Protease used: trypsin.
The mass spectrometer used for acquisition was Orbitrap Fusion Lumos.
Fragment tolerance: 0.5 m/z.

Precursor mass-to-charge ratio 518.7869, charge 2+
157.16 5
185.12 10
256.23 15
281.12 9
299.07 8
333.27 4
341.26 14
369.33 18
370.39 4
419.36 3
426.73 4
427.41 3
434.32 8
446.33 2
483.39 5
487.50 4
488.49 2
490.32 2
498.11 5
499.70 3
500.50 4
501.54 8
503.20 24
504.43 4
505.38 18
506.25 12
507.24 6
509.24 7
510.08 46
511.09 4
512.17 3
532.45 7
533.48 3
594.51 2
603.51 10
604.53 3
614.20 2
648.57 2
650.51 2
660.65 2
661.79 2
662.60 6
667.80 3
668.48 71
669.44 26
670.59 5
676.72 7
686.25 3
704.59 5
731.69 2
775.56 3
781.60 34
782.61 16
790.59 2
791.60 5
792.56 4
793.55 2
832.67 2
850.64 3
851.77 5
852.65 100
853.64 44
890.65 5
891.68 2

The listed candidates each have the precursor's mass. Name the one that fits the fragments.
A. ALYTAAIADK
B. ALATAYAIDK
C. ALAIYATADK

Best fit: C
Matched b and y ions per candidate: 9 for A, 10 for B and 16 for C.

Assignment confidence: 99%
Labelled peaks: y3 +ADK (333.27); y4 +T (434.32); y5 +A (505.38); y6 +Y (668.48); y7 +I (781.60); y8 +A (852.65); y9²⁺ +L (483.39); b2 +AL (185.12); b3 +A (256.23); b4 +I (369.33); b5 +Y (532.45); b6 +A (603.51); b7 +T (704.59); b8 +A (775.56); b9 +D (890.65); y6-H2O (650.51); a2 (157.16); a4 (341.26); prec-H2O²⁺ (510.08); b4 M+1 (370.39); b5 M+1 (533.48); b6 M+1 (604.53); y6 M+1 (669.44); y7 M+1 (782.61); y8 M+1 (853.64); b9 M+1 (891.68)